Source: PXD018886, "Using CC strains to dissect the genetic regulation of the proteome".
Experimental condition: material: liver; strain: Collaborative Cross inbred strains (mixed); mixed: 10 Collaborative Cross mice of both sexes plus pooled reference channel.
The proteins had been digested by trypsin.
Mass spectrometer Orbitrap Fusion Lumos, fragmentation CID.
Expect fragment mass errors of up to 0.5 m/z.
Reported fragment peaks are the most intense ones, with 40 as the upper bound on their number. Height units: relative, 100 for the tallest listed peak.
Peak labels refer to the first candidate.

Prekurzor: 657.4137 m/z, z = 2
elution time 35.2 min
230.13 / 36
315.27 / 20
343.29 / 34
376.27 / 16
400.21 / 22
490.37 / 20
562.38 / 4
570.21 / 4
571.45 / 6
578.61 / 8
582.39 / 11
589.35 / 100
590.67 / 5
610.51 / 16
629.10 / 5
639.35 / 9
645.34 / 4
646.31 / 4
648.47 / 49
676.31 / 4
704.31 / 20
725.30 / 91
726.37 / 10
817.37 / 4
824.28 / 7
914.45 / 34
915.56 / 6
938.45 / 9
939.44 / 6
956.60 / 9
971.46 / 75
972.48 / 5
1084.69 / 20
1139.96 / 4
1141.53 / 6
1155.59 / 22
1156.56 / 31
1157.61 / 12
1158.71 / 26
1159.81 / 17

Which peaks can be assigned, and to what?
315.27 = a1, 343.29 = b1, 376.27 = y1, 400.21 = b2, 490.37 = y2, 571.45 = y3-H2O, 582.39 = a4, 589.35 = y3, 610.51 = b4, 648.47 = parent-H2O²⁺, 704.31 = y4, 725.30 = b5, 726.37 = b5+i, 817.37 = y5, 914.45 = y6, 915.56 = y6+i, 938.45 = b7, 939.44 = b7+i, 971.46 = y7, 972.48 = y7+i

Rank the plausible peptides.
(+229.16)-LGPIDVNK(+229.16) (0.99)

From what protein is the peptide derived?
Copper-transporting ATPase 2 (Atp7b, Q64446), residues 229 to 236.

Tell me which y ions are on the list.
y1, y2, y3, y4, y5, y6 and y7.

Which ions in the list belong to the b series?
b1, b2, b4, b5 and b7.